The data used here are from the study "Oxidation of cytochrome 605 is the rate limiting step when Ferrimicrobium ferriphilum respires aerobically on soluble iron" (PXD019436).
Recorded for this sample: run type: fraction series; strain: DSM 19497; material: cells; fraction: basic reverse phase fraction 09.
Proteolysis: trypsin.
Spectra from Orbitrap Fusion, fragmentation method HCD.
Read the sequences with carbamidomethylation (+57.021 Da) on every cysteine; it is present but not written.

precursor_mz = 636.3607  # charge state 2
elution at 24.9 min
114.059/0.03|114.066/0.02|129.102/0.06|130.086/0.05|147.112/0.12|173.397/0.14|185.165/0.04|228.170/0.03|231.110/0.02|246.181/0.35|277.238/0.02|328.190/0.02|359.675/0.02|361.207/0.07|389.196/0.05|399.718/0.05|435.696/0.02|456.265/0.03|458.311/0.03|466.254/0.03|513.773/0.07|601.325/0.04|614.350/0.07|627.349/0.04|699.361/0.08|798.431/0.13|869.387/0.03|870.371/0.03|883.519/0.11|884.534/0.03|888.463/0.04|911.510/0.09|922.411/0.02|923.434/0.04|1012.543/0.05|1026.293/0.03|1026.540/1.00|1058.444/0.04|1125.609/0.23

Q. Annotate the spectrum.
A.
129.10  y1-H2O
130.09  y1-NH3
147.11  y1
228.17  y2-H2O
246.18  y2
361.21  y3
389.20  b3
399.72  b8(2+)
456.27  b9(2+)
513.77  b10(2+)
627.35  p-H2O(2+)
699.36  b7
798.43  b8
883.52  y9
911.51  b9
1026.54  b10
1125.61  b11

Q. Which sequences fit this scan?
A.
1. TMRPAAAVLDVK, near certain, 99%